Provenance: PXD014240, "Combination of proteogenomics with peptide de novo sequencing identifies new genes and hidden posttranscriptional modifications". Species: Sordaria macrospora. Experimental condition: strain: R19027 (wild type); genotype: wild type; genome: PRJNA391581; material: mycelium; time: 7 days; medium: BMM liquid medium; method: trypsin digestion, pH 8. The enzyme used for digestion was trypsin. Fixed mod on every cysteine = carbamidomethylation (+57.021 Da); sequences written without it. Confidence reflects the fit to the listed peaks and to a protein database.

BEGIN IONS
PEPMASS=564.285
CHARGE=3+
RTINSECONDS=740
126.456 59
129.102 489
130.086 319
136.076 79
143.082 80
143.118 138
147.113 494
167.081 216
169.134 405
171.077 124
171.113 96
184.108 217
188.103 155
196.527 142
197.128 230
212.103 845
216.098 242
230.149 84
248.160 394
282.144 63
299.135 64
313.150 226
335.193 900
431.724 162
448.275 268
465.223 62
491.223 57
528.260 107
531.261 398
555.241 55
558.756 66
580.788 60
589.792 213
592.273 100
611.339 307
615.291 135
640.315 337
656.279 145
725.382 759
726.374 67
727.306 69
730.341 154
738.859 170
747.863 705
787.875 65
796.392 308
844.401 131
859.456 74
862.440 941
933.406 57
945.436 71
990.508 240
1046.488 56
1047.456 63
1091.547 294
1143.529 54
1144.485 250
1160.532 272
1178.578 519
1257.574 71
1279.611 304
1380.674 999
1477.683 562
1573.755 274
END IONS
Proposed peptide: VPNTTSTQHNYISTK (almost certain, 99%)
Intensity explained: 77% | Order taken from the database: T7-Q8
Marked peaks: y1-H2O 129.10; y1-NH3 130.09; imm Y 136.08; y1 147.11; a2 169.13; internal PN-CO 184.11; internal NT-CO 188.10; b2 197.13; internal PN 212.10; internal NT 216.10; y2-H2O 230.15; y2 248.16; internal PNT 313.15; y3 335.19; y7 2+ 431.72; y4 448.28; y14 3+ 531.26; y10-H2O 2+ 580.79; y10 2+ 589.79; y5 611.34; y11 2+ 640.32; y6 725.38; y13-H2O 2+ 738.86; y13 2+ 747.86; y14-NH3 2+ 787.88; y14 2+ 796.39; y7 862.44; y9 1091.55; y10 1178.58; y12 1380.67; y13-NH3 1477.68; y14-H2O 1573.76